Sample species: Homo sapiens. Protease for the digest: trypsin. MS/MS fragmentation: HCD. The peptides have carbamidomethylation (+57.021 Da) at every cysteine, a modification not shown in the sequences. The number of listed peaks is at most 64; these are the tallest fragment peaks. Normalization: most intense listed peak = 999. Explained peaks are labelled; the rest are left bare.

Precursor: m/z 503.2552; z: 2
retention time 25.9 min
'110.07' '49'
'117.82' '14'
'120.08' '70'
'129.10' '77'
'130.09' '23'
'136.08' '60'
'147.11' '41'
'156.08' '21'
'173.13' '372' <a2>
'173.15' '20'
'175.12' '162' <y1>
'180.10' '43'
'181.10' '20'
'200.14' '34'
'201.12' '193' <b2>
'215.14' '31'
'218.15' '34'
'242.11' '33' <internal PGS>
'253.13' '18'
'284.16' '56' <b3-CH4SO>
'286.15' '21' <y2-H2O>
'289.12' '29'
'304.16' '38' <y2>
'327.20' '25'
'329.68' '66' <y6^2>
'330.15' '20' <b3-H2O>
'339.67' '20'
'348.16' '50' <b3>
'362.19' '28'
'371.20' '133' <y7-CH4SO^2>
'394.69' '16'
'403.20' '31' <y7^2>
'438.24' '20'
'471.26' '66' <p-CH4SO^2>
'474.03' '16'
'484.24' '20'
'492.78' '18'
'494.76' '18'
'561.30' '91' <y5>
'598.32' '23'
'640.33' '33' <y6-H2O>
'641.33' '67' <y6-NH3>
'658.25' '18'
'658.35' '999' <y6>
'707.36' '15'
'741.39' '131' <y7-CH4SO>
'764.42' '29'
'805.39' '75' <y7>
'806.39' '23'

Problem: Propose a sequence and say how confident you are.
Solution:
1) SLM[+15.9949]PGSLER	near certain

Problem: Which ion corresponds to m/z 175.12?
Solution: m/z 175.12 corresponds to y1, i.e. the last residue (R), charge 1+.

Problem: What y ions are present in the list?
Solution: y1, y2, y5, y6 and y7.